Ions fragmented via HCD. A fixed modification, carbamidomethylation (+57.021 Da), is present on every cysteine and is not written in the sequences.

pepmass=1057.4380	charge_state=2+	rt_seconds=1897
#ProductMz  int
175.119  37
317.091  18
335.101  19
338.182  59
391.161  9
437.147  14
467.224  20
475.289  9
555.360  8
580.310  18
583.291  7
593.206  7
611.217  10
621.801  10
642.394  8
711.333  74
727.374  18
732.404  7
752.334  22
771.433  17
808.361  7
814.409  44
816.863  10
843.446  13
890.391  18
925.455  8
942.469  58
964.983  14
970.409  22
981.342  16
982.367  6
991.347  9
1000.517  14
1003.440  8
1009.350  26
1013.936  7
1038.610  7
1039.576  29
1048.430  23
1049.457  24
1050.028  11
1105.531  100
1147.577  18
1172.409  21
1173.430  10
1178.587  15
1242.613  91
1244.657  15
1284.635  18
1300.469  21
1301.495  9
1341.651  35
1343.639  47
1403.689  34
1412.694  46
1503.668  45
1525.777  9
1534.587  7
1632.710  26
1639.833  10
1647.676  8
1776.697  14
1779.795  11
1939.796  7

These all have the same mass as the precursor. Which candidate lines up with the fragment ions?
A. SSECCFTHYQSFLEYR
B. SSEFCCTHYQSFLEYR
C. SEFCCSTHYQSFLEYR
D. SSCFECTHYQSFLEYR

Option D, SSCFECTHYQSFLEYR. The matched b and y ions number 20 for A, 23 for B, 19 for C and 26 for D.

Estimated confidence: near certain, 99%
Interpreted peaks: 175.119: y1, 338.182: y2, 467.224: y3, 580.310: y4, 727.374: y5, 814.409: y6, 942.469: y7, 1105.531: y8, 621.801: y9++, 1343.639: y10, 1503.668: y11, 752.334: y11++, 1632.710: y12, 816.863: y12++, 1779.795: y13, 890.391: y13++, 970.409: y14++, 1013.936: y15++, 335.101: b3, 611.217: b5, 1009.350: b8, 1172.409: b9, 1300.469: b10, 1534.587: b12, 1647.676: b13, 1776.697: b14, 317.091: b3-H2O, 593.206: b5-H2O, 991.347: b8-H2O, 1048.430: precursor-H2O++, 437.147: internal CFE